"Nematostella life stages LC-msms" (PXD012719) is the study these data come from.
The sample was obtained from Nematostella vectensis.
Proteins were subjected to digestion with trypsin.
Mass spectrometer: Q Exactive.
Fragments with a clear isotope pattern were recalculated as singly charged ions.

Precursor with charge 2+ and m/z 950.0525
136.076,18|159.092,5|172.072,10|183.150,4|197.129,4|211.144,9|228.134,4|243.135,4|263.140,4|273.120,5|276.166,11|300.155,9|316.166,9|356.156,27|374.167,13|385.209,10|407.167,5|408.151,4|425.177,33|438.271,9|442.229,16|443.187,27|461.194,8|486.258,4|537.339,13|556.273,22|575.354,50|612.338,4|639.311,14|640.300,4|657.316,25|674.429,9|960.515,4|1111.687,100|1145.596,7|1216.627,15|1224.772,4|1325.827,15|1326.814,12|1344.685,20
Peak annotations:
172.072	b1
183.150	int. LP-28
197.129	int. VP
211.144	int. LP
228.134	int. VQ
273.120	b2
316.166	int. PFA
356.156	b3-18
374.167	b3
438.271	int. PIVQ
443.187	b4-18
537.339	int. PIVQV
556.273	b5-18
575.354	y5
657.316	b6-18
674.429	y6
1111.687	y10
1224.772	y11
1325.827	y12
Leading candidate: (+43.01)-QTTSITLPIVQVPFAIK - high
Modifications: carbamylation on the N-terminus | Formula: C88H147N21O25 | Calculated monoisotopic mass: 1898.0877 Da | Backbone bonds with an ion: 8 of 16 | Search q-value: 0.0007 | Protein: Uncharacterized protein (NEMVEDRAFT_v1g199838, A7RNS9) | Protein positions: 171-187 | Neutral mass: 1898.090 Da | Order taken from the database: S4-I5, P8-Q11, P13-K17